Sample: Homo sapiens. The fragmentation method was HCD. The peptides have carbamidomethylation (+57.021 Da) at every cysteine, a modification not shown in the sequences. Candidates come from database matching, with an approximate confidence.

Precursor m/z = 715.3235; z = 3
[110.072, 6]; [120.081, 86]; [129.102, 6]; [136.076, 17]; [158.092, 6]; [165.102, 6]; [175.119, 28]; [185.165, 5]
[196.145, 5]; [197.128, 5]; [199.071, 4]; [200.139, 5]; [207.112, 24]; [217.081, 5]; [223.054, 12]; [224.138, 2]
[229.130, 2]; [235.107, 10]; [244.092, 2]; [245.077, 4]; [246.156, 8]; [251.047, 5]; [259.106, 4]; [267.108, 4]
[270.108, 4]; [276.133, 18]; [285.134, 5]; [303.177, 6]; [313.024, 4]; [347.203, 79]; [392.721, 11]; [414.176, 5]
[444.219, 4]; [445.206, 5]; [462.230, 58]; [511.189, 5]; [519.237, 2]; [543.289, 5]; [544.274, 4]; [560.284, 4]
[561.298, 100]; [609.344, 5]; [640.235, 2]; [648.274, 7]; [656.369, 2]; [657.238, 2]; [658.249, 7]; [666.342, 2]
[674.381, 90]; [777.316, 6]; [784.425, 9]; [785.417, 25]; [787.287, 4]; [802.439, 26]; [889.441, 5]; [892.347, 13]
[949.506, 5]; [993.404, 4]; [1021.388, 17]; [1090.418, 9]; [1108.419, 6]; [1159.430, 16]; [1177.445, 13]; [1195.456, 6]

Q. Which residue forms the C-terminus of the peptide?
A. Residue: arginine (R).

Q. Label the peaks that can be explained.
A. {"175.12": "y1 +R", "246.16": "y2 +A", "347.20": "y3 +T", "462.23": "y4 +D", "561.30": "y5 +V", "674.38": "y6 +L", "802.44": "y7 +Q", "949.51": "y8 +F", "235.11": "b2 +AY", "519.24": "b4 +FH", "648.27": "b5 +E", "777.32": "b6 +E", "892.35": "b7 +D", "1021.39": "b8 +E", "1108.42": "b9 +S", "1195.46": "b10 +S", "158.09": "y1-NH3", "229.13": "y2-NH3", "165.10": "y3-H2O++", "444.22": "y4-H2O", "445.21": "y4-NH3", "543.29": "y5-H2O", "544.27": "y5-NH3", "656.37": "y6-H2O", "784.43": "y7-H2O", "785.42": "y7-NH3", "392.72": "y7-H2O++", "1090.42": "b9-H2O", "1177.45": "b10-H2O", "207.11": "a2", "199.07": "int(ES-H2O)", "217.08": "int(ES)", "245.08": "int(ED)", "267.11": "int(HE)", "276.13": "int(FQ)", "285.13": "int(FH)", "414.18": "int(FHE)", "110.07": "imm. H", "120.08": "imm. F", "136.08": "imm. Y"}

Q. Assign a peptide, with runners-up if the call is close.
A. AYFHEEDESSFQLVDTAR, very strong, 99%

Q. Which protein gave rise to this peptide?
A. Eukaryotic translation initiation factor 3 subunit D (EIF3D, O15371), residues 70 to 87.

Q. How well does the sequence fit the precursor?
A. The m/z should be 715.3238 in theory, so the error is -0.4 ppm.

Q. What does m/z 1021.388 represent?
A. The annotation at m/z 1021.388 is b8, which stands for the first 8 residues (AYFHEEDE), charge 1+.